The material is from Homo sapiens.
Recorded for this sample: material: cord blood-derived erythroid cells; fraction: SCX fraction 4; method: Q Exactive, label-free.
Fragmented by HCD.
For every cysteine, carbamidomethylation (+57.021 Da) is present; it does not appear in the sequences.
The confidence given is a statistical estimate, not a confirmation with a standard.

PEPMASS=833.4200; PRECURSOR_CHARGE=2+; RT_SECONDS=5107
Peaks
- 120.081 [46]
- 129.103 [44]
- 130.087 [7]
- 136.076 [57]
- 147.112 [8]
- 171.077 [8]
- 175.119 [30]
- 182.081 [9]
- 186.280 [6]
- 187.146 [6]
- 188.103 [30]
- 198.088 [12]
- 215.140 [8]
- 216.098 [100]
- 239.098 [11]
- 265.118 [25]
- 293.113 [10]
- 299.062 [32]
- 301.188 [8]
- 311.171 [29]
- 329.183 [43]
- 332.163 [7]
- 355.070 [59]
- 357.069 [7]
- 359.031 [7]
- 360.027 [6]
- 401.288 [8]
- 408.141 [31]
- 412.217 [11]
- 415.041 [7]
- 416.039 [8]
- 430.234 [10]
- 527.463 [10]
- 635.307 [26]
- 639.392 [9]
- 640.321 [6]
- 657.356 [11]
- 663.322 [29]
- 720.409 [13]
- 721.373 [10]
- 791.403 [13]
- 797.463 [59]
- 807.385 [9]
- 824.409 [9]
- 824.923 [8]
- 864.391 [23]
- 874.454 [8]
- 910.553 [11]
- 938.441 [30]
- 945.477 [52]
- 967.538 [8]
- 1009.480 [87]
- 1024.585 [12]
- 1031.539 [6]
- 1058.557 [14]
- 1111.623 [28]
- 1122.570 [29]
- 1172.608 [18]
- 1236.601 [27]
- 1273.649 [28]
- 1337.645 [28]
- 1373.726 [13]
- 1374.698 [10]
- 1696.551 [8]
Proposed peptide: NTLTNIAM[Oxidation]RPGLEGY - confident
PTMs: oxidation on M8; Chemical formula: C71H116N20O24S; Precursor error: +3.7 ppm; Intensity explained: 55%; Neutral mass: 1664.825 Da
Marked peaks: 182.081 is y1+ | 239.098 is y2+ | 635.307 is y6+ | 791.403 is y7+ | 938.441 is y8+ | 1009.480 is y9+ | 1122.570 is y10+ | 1236.601 is y11+ | 1337.645 is y12+ | 216.098 is b2+ | 329.183 is b3+ | 430.234 is b4+ | 657.356 is b6+ | 1031.539 is b9+ | 945.477 is y9-CH4SO+ | 1058.557 is y10-CH4SO+ | 1172.608 is y11-CH4SO+ | 1273.649 is y12-CH4SO+ | 198.088 is b2-H2O+ | 311.171 is b3-H2O+ | 412.217 is b4-H2O+ | 640.321 is b6-NH3+ | 967.538 is b9-CH4SO+ | 188.103 is a2+ | 301.188 is a3+ | 824.409 is precursor-H2O++ | 187.146 is int(TL-CO) | 215.140 is int(TL) | 332.163 is int(IAM[Oxidation]) | 136.076 is immonium Y